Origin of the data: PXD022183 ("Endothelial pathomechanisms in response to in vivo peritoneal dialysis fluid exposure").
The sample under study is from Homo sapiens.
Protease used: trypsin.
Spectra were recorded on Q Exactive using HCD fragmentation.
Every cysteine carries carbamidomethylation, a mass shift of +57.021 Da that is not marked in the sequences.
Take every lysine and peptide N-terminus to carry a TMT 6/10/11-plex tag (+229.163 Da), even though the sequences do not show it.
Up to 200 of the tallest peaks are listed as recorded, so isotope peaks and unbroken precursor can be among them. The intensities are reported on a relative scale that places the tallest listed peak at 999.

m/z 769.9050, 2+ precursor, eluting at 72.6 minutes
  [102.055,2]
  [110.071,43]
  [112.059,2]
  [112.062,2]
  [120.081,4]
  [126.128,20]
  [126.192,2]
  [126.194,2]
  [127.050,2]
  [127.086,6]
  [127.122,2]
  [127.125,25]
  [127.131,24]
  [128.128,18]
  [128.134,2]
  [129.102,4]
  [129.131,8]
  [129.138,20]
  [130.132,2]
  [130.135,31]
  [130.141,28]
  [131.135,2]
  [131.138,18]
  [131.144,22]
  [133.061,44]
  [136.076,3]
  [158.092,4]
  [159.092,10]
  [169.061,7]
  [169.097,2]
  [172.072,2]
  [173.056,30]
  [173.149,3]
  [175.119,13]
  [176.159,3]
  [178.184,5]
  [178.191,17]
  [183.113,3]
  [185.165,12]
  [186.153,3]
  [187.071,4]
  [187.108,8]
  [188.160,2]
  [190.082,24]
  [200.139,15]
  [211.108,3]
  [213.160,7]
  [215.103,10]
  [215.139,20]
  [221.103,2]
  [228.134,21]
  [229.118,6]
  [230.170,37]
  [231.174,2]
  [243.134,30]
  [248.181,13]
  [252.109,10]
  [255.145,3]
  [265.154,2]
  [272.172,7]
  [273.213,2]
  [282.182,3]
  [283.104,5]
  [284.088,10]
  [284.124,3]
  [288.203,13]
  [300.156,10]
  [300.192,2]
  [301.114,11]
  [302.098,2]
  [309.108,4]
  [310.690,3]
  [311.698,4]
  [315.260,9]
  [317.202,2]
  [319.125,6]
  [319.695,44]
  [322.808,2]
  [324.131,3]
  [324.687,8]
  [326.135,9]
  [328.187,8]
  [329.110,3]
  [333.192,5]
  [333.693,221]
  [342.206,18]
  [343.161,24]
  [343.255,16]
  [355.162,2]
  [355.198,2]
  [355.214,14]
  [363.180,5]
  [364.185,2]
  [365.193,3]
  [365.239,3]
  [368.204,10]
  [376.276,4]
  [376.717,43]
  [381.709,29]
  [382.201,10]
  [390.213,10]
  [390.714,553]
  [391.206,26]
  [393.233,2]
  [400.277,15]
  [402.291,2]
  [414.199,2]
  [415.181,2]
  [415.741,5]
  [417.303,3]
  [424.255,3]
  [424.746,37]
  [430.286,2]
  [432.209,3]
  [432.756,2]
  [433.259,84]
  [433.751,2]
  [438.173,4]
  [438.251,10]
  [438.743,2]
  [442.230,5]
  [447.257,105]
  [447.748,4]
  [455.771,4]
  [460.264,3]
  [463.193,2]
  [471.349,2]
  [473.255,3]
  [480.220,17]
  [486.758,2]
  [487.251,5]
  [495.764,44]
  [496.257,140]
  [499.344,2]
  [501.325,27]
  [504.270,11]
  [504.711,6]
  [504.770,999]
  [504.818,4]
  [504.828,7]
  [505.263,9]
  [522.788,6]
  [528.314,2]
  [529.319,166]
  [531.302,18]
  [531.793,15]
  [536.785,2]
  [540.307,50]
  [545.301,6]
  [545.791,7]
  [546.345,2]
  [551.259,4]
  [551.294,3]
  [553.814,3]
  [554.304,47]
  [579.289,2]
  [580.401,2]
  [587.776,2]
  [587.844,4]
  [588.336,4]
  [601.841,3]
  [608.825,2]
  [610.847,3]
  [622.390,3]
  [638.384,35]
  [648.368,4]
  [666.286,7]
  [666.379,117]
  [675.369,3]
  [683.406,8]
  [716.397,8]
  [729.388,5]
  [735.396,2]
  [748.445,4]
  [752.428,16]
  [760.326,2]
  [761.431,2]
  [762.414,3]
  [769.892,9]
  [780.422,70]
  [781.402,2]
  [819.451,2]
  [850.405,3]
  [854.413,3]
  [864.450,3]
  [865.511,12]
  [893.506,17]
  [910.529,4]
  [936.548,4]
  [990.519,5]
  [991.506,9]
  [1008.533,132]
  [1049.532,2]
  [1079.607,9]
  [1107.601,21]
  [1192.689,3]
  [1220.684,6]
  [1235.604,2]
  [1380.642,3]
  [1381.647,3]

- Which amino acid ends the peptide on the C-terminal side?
  Asparagine [N].

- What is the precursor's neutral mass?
  Take the m/z, subtract 1.00728, multiply what remains by 2, and you get 1537.795 Da.

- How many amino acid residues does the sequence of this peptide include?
  12 residues.

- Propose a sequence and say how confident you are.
  LGEHNIDVLEGN, probability 99%

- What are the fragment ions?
  Imm-E (102.06), Imm-H (110.07), reporter (126.13), reporter (127.12), reporter (127.13), reporter (127.13), reporter (128.13), reporter (128.13), reporter (129.13), reporter (129.14), reporter (130.13), reporter (130.14), reporter (130.14), reporter (131.14), reporter (131.14), reporter (131.14), y1 (133.06), int GE-18 (169.06), y2-18 (172.07), y2-17 (173.06), int VL-28 (185.17), int GE (187.07), int DV-28 (187.11), y2 (190.08), int NI-28 (200.14), int VL (213.16), int DV (215.10), int LE-28 (215.14), int NI (228.13), int ID (229.12), intact tag (230.17), intact tag+i (231.17), int LE (243.13), int HN (252.11), int LEG (300.16), y3-18 (301.11), y3-17 (302.10), a1 (315.26), y3 (319.13), int GEH (324.13), int IDV (328.19), int NID (343.16), b1 (343.26), int HNI (365.19), b2 (400.28), y4-18 (414.20), y4-17 (415.18), y4 (432.21), int GEHN (438.17), b6-18(2+) (438.25), b6-17(2+) (438.74), int NIDV (442.23), b6(2+) (447.26), int HNID (480.22), b7-18(2+) (495.76), b7-17(2+) (496.26), a3 (501.33), b7(2+) (504.77), b3 (529.32), b8-18(2+) (545.30), b8-17(2+) (545.79), b8(2+) (554.30), b9-18(2+) (601.84), b9(2+) (610.85), a4 (638.38), b4-18 (648.37), b4 (666.38), b10(2+) (675.37), a5 (752.43), b5-18 (762.41), b5 (780.42), a6 (865.51), b6 (893.51), b7-18 (990.52), b7-17 (991.51), b7 (1008.53), a8 (1079.61), b8 (1107.60), a9 (1192.69), b9 (1220.68)

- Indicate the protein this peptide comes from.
  Trypsin (P00761, Sus scrofa), residues 58 to 69.

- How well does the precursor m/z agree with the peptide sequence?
  The calculated value is m/z 769.9042, and the resulting error is +1.0 ppm.